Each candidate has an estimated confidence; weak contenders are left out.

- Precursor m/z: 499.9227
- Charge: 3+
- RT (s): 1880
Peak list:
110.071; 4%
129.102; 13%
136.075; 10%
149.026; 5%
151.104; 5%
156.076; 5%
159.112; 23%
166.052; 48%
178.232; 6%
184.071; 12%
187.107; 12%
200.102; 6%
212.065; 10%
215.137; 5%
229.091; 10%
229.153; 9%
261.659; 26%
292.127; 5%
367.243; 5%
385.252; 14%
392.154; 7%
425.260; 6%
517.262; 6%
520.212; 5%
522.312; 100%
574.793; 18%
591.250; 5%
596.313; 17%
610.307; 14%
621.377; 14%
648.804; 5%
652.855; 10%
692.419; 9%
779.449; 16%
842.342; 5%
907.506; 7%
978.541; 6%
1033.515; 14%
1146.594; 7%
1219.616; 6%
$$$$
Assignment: NNYQAQSAVPLRH
Probability correct: 99%
PTMs: none | Formula: C64H100N22O20 | Calculated monoisotopic mass: 1496.7484 Da | Error: -1.4 ppm | Intensity explained: 50% | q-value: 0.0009 | Species: Homo sapiens | Precursor neutral mass: 1496.746 Da | Residues the ladder does not order: L11-R12
Assigned peaks: imm(H) 110.071, imm(Y) 136.075, y1 156.076, int QA 200.102, b2-NH3 212.065, b2 229.091, y4 2+ 261.659, int YQ 292.127, int PLR 367.243, b3 392.154, y3 425.260, b4 520.212, y4 522.312, b5 591.250, y5 621.377, y6 692.419, y7 779.449, y8 907.506, y9 978.541

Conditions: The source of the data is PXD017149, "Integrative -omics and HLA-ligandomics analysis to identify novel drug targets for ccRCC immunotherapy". The sample comes from Homo sapiens. Sample details: material: tumor tissue; clinical group: clear cell renal cell carcinoma; extract: HLA class II peptides (Tü39 and L243 immunoprecipitation). The peptides were analyzed without enzymatic digestion. Peptides were fragmented with HCD and the spectra were recorded on LTQ Orbitrap.